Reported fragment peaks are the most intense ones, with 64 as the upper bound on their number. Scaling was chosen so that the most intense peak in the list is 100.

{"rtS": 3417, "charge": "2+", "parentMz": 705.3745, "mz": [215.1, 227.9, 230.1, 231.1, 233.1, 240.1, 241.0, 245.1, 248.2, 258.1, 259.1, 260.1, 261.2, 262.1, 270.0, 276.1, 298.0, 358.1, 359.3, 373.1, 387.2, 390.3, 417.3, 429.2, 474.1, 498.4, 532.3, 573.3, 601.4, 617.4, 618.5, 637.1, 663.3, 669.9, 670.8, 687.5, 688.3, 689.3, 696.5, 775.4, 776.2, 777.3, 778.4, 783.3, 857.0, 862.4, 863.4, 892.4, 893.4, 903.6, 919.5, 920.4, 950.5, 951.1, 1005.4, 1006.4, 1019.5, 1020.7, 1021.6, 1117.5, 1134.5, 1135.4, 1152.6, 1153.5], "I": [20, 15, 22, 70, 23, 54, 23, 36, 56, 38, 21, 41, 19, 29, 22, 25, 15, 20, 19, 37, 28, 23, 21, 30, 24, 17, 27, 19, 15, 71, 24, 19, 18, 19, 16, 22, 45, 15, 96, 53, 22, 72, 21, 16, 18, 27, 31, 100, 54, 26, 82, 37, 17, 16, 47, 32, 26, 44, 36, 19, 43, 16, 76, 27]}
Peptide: QFNTGSSAPFIIK, 99%
Chemical formula: C65H100N16O19; Calculated mass: 1408.7351 Da; Error: -0.4 ppm; Bond coverage: 8 of 12; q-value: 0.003; Precursor neutral mass: 1408.734 Da; Order not shown by the fragments: Q1-F2, P9-I11, I12-K13
Explained peaks:
248.2,a2
258.1,b2-H2O
260.1,y2
276.1,b2
373.1,y3 or b3-NH3
390.3,b3
474.1,b4-NH3
617.4,y5
618.5,y5 M+1
688.3,y6
689.3,y6 M+1
696.5,parent-H2O^2+
775.4,y7
862.4,y8
919.5,y9
920.4,y9 M+1
1019.5,b10-H2O
1020.7,y10
1021.6,y10 M+1
1117.5,y11-NH3
1134.5,y11
1135.4,y11 M+1

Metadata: In terms of species, the sample is from Arabidopsis thaliana. Experimental condition: genotype: DCS5 overexpression (YFP tag); treatment: immunoprecipitation bait DCS5 (YFP tag). Cleaved with trypsin. Acquisition details: instrument Orbitrap Fusion, fragmentation HCD. MS2 resolution: low (0.5 m/z tolerance).